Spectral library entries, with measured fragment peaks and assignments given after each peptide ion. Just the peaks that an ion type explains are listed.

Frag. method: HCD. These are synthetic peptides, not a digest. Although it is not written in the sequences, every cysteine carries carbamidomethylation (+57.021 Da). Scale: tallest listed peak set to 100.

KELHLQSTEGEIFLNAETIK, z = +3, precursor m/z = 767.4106
• m/z:120.080 intensity:8 ion:F immonium
• m/z:129.102 intensity:8 ion:y1-H2O
• m/z:147.113 intensity:9 ion:y1
• m/z:233.164 intensity:9 ion:internal-IF-CO
• m/z:261.160 intensity:7 ion:internal-IF
• m/z:375.219 intensity:7 ion:b6^2
• m/z:468.263 intensity:6 ion:y8^2
• m/z:490.287 intensity:9 ion:y4
• m/z:508.290 intensity:6 ion:b4
• m/z:533.783 intensity:11 ion:b9^2
• m/z:561.328 intensity:14 ion:y5
• m/z:562.289 intensity:12 ion:b10^2
• m/z:618.302 intensity:10 ion:b11-NH3^2
• m/z:621.373 intensity:9 ion:b5
• m/z:626.813 intensity:89 ion:b11^2
• m/z:674.846 intensity:9 ion:b12-NH3^2
• m/z:675.365 intensity:55 ion:y6
• m/z:683.354 intensity:54 ion:b12^2
• m/z:748.372 intensity:10 ion:b13-NH3^2
• m/z:756.889 intensity:31 ion:b13^2
• m/z:761.400 intensity:9 ion:precursor-H2O^3
• m/z:788.452 intensity:55 ion:y7
• m/z:935.520 intensity:100 ion:y8
• m/z:1048.608 intensity:22 ion:y9
• m/z:1066.550 intensity:6 ion:b9
• m/z:1123.572 intensity:6 ion:b10
• m/z:1234.668 intensity:18 ion:y11
• m/z:1252.611 intensity:31 ion:b11
• m/z:1365.699 intensity:12 ion:b12
Probability: 0.99